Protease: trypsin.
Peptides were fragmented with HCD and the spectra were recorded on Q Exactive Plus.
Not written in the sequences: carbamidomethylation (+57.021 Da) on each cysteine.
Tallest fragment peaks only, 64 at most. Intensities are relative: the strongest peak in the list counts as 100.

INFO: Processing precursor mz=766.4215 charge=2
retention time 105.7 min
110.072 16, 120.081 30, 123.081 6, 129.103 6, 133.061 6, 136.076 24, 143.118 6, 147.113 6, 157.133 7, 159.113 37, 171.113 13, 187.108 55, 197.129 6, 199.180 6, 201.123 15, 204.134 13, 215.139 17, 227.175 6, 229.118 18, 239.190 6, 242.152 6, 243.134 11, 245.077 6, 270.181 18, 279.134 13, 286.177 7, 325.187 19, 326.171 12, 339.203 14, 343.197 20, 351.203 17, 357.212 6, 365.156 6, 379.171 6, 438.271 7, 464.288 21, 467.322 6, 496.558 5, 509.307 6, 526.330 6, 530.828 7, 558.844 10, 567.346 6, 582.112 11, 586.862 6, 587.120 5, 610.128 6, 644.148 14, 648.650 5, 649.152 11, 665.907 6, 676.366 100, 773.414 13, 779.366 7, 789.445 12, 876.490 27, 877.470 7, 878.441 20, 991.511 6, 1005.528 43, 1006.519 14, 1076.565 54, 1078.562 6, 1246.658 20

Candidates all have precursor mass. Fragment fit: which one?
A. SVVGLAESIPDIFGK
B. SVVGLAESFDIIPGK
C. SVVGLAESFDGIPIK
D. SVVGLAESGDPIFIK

(A)
Series b and y, matched ions: 13 for A, 10 for B, 9 for C and 9 for D.

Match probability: 99%
Fragment ions: 676.37: y6, 187.11: b2, 1076.57: y10, 1005.53: y9, 159.11: a2, 120.08: Imm-F, 876.49: y8, 464.29: y4, 1246.66: y12, 343.20: b4, 325.19: b4-H2O, 229.12: internal DI, 270.18: internal VGL, 351.20: y3, 201.12: internal SI, 171.11: internal GL, 204.13: y2, 789.45: y7, 326.17: internal IPD, 438.27: b5-H2O, 286.18: b3, 509.31: b6-H2O, 147.11: y1, 242.15: internal GLA, 129.10: y1-H2O, 143.12: internal GL-CO